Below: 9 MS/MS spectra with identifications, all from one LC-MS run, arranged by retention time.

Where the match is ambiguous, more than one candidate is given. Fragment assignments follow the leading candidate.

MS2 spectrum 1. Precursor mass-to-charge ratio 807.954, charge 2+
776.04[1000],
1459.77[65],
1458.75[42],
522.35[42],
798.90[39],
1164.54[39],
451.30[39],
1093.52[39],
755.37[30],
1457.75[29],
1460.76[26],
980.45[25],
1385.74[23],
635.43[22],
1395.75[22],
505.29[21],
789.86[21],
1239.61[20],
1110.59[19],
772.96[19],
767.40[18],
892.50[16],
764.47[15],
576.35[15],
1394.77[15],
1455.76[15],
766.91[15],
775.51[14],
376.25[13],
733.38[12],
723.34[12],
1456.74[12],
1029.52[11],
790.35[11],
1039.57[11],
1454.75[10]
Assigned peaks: 451.30 is y1 +K(tmtpro) | 522.35 is y2 +A | 635.43 is y3 +I | 1239.61 is y8 | 376.25 is b1 +(tmtpro)-A | 576.35 is b3 +EA | 723.34 is b4 +M(ox) | 980.45 is b6 +QE | 1164.54 is b8 +IA | 798.90 is precursor-H2O++
Sequence: (tmtpro)-AEAM(ox)QEIAK(tmtpro)
Reliability: very strong
Bonds covered: 6 of 8
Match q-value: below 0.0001
Order not shown by the fragments: E2-A3, Q5-E6

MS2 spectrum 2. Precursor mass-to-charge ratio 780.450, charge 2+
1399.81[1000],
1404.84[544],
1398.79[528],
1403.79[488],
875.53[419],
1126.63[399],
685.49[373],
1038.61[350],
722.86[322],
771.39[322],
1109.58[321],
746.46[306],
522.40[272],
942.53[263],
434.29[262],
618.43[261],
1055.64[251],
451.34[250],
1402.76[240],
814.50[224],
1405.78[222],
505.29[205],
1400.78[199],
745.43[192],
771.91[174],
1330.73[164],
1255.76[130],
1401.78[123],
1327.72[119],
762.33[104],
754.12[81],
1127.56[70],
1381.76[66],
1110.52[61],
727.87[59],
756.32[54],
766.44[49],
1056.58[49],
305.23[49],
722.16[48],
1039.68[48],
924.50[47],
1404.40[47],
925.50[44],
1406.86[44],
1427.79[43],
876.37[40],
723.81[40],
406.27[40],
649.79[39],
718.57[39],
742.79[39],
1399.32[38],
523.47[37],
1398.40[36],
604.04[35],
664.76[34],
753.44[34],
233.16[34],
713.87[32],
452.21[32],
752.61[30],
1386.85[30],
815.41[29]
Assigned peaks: 451.34 is y1 +K(tmtpro) | 522.40 is y2 +A | 685.49 is y3 +Y | 814.50 is y4 +E | 942.53 is y5 +Q | 1055.64 is y6 +L | 1126.63 is y7 +A | 434.29 is b1 +(tmtpro)-E | 505.29 is b2 +A | 618.43 is b3 +L | 746.46 is b4 +Q | 875.53 is b5 +E | 1038.61 is b6 +Y | 1109.58 is b7 +A | 924.50 is y5-H2O | 406.27 is a1 | 718.57 is a4 | 771.39 is precursor-H2O++ | 452.21 is y1 isotope | 523.47 is y2 isotope | 815.41 is y4 isotope | 876.37 is b5 isotope | 1039.68 is b6 isotope | 1056.58 is y6 isotope | 1110.52 is b7 isotope | 1127.56 is y7 isotope
Sequence: (tmtpro)-EALQEYAK(tmtpro)
Reliability: very strong
Bonds covered: 7 of 7
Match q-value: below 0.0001
Order not shown by the fragments: none

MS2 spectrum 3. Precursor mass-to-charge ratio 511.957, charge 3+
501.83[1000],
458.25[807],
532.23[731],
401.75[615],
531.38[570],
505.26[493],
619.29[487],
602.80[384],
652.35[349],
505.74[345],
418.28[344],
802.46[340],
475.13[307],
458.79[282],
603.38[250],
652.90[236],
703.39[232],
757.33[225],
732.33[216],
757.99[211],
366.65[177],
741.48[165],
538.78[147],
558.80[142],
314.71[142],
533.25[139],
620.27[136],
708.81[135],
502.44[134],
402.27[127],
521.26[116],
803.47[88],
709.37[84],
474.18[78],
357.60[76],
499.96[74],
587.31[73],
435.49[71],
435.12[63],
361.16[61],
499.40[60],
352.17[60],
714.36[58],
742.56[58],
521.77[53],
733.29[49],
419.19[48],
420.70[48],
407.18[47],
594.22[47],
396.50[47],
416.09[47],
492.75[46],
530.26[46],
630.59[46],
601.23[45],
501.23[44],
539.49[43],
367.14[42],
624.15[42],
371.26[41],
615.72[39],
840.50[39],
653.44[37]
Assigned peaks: 361.16 is y3 +GER | 418.28 is y4 +G | 475.13 is y5 +G | 532.23 is y6 +G | 619.29 is y7 +S | 732.33 is y8 +L | 366.65 is y8++ | 703.39 is b4 | 802.46 is b5 +V | 458.25 is b6++ +L | 501.83 is b7++ +S | 530.26 is b8++ +G | 558.80 is b9++ +G | 587.31 is b10++ +G | 714.36 is y8-H2O | 501.23 is b2-H2O | 521.26 is b8-H2O++ | 419.19 is y4 isotope | 533.25 is y6 isotope | 620.27 is y7 isotope | 733.29 is y8 isotope | 803.47 is b5 isotope
Sequence: (tmtpro)-VDALVLSGGGGER
Reliability: very strong
Bonds covered: 7 of 12
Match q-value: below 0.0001
Order not shown by the fragments: V1-L4, G11-R13

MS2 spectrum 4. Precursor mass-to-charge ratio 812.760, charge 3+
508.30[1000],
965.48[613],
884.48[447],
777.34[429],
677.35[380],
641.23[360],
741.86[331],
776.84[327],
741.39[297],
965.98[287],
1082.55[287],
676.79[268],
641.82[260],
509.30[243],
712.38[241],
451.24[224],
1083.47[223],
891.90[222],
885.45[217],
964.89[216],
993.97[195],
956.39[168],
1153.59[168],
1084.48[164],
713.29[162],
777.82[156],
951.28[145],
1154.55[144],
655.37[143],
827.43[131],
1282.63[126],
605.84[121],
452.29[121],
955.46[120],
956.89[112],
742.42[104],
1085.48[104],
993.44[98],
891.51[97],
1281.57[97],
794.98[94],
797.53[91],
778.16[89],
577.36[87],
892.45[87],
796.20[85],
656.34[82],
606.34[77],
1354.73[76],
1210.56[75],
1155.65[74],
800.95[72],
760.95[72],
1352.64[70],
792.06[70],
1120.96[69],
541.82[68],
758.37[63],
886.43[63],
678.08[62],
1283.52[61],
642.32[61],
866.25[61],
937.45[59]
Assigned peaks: 451.24 is y1 +K(tmtpro) | 508.30 is y2 +G | 655.37 is y3 +F | 712.38 is y4 +G | 827.43 is y5 +D | 884.48 is y6 +G | 955.46 is y7 +A | 1084.48 is y8 +E | 1354.73 is y12 | 678.08 is y12++ | 1082.55 is b8 | 541.82 is b8++ | 1153.59 is b9 +A | 1210.56 is b10 +G | 605.84 is b10++ | 1281.57 is b11 +A | 641.23 is b11++ | 1352.64 is b12 +A | 677.35 is b12++ | 741.86 is b13++ +E | 777.34 is b14++ +A | 891.90 is b17++ +GDG | 964.89 is b18++ +F | 993.97 is b19++ +G | 937.45 is y7-H2O | 509.30 is y2 isotope | 1083.47 is b8 isotope | 1085.48 is y8 isotope | 1154.55 is b9 isotope
Sequence: (tmtpro)-FSQSTAGVAGAAEAGDGFGK(tmtpro)
Reliability: very strong
Bonds covered: 12 of 19
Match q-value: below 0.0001
Order not shown by the fragments: F1-V8

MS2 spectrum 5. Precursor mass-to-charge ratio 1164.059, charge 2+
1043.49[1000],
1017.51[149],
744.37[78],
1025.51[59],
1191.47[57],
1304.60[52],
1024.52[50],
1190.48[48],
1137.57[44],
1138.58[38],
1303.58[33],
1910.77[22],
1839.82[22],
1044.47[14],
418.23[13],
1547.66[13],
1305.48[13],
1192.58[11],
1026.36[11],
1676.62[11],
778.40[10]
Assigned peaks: 778.40 is y7 | 1190.48 is y10 +PEW | 1303.58 is y11 +I | 418.23 is b1 +(tmtpro)-I | 1024.52 is b6 | 1137.57 is b7 +I | 1138.58 is b7 isotope
Sequence: (tmtpro)-IAYEQDIPEWSSDEANR
Reliability: strong
Bonds covered: 4 of 16
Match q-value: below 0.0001
Order not shown by the fragments: A2-D6, P8-W10, S11-R17

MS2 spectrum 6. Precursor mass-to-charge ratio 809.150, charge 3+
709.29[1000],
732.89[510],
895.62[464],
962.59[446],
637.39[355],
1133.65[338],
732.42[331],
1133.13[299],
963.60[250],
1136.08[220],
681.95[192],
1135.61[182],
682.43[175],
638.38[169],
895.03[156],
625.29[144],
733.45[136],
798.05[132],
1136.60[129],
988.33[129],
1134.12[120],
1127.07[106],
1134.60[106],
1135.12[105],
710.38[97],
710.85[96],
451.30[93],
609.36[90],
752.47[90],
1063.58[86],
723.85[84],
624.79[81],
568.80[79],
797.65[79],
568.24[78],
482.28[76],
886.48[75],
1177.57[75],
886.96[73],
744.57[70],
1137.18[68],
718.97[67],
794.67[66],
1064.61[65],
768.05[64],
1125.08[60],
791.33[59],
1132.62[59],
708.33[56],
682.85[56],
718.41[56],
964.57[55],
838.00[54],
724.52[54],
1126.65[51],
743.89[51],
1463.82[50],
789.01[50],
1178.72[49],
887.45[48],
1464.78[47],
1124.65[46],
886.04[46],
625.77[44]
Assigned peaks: 451.30 is y1 +K(tmtpro) | 637.39 is y2 +W | 752.47 is y3 +D | 962.59 is y5 +PL | 1063.58 is y6 +T | 1177.57 is y7 +N | 794.67 is b2 +(tmtpro)-K(tmtpro)G | 1135.61 is b5 +NLN | 625.29 is b6++ +L | 681.95 is b7++ +N | 1463.82 is b8 +T | 732.89 is b8++ | 895.03 is b11++ +PLD | 988.33 is b12++ +W | 886.04 is b11-H2O++ | 709.29 is a1 | 723.85 is b8-H2O++ or b8-NH3++ | 638.38 is y2 isotope | 963.60 is y5 isotope | 1064.61 is y6 isotope | 1178.72 is y7 isotope | 1464.78 is b8 isotope
Sequence: (tmtpro)-K(tmtpro)GNLNLNTPLDWK(tmtpro)
Reliability: very strong
Bonds covered: 8 of 12
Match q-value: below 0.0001
Order not shown by the fragments: K1-G2, N3-N5, P9-L10

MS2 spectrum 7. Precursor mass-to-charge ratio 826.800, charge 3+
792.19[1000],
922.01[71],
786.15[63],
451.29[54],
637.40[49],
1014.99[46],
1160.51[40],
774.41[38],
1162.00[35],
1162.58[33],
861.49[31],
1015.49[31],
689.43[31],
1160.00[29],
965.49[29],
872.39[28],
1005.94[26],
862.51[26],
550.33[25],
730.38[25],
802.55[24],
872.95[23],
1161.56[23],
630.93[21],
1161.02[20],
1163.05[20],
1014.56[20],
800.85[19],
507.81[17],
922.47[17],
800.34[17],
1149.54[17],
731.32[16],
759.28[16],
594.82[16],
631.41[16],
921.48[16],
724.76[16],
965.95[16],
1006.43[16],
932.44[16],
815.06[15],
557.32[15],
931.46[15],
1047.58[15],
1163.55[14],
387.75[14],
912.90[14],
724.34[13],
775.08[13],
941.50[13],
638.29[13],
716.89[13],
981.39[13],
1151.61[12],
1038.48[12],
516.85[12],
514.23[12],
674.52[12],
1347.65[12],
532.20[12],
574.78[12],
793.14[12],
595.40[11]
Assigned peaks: 451.29 is y1 +K(tmtpro) | 550.33 is y2 +V | 637.40 is y3 +S | 861.49 is y5 +SH | 689.43 is b4 | 802.55 is b5 +I | 965.49 is b16++ | 1014.99 is b17++ +V | 638.29 is y3 isotope
Sequence: (tmtpro)-VDAVIETVGAATWSHSVK(tmtpro)
Reliability: strong
Bonds covered: 6 of 17
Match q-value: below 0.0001
Order not shown by the fragments: V1-V4, E6-W13, S14-H15

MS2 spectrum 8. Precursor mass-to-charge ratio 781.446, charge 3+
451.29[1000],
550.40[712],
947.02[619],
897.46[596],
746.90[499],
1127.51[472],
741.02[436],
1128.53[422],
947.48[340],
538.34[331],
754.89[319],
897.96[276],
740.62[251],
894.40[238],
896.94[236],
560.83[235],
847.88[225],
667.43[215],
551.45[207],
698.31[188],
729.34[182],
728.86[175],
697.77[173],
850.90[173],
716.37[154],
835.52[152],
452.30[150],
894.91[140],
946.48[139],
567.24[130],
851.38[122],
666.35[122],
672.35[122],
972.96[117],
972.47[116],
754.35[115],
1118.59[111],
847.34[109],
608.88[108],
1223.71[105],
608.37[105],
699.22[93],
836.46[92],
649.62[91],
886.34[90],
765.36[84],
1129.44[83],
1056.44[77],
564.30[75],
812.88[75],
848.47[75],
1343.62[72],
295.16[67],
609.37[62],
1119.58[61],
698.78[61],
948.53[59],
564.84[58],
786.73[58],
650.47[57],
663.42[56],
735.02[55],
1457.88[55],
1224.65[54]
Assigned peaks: 451.29 is y1 +K(tmtpro) | 550.40 is y2 +V | 649.62 is y3 +V | 835.52 is y5 +GE | 1118.59 is y8 +GLL | 608.88 is y9++ +P | 1056.44 is b7 | 1127.51 is b8 +A | 564.30 is b8++ | 698.31 is b11++ +PGL | 754.89 is b12++ +L | 847.88 is b14++ +GE | 897.46 is b15++ +V | 946.48 is b16++ +V | 663.42 is b4-H2O | 452.30 is y1 isotope | 551.45 is y2 isotope | 836.46 is y5 isotope | 1119.58 is y8 isotope | 1128.53 is b8 isotope
Sequence: (tmtpro)-GDFGLDFAPGLLGEVVK(tmtpro)
Reliability: very strong
Bonds covered: 8 of 16
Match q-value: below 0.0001
Order not shown by the fragments: G1-F7, G10-L11, G13-E14

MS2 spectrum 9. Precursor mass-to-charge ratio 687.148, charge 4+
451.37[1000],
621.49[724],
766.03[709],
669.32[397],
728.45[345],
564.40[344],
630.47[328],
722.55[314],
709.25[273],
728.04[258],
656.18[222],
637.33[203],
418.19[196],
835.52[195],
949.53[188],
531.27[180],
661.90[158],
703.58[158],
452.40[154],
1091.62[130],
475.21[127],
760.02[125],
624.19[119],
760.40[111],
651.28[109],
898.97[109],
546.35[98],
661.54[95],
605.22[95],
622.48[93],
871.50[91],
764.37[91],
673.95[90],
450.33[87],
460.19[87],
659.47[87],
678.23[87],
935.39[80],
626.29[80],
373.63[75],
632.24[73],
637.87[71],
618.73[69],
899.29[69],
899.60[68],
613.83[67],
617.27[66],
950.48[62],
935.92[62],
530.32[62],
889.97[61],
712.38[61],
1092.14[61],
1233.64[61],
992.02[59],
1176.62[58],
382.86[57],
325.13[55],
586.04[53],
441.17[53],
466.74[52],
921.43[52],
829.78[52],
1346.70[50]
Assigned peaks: 451.37 is y1 +K(tmtpro) | 564.40 is y2 +L | 621.49 is y3 +G | 898.97 is y14++ | 764.37 is b5 | 835.52 is b6 +A | 949.53 is b7 +N | 935.39 is b15++ | 1091.62 is b19++ | 546.35 is y2-H2O | 760.02 is y12-H2O++ | 661.90 is b10++ or y10++ | 703.58 is b11-H2O++ or y11-H2O++ | 452.40 is y1 isotope | 622.48 is y3 isotope | 950.48 is b7 isotope
Sequence: (tmtpro)-SIDSGANPYLTYAVLLAAGLK(tmtpro)
Reliability: strong
Bonds covered: 7 of 20
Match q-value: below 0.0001
Order not shown by the fragments: S1-G5, P8-L15, L16-A18

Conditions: Sample source (organism): Streptomyces formicae. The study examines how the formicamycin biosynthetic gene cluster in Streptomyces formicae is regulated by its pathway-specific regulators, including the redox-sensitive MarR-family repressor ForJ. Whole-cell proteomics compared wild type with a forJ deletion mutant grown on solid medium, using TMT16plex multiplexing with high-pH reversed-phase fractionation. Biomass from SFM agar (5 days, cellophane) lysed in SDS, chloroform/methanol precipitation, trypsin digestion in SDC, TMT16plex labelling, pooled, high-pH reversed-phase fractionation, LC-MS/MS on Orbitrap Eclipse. Sample details: material: whole-cell biomass; medium: SFM agar; time: 5 days growth. The peptides come from proteins digested with trypsin. For these measurements the instrument was Orbitrap Eclipse and fragmentation was done by CID. Low-resolution MS/MS; allow 0.5 m/z on fragment masses.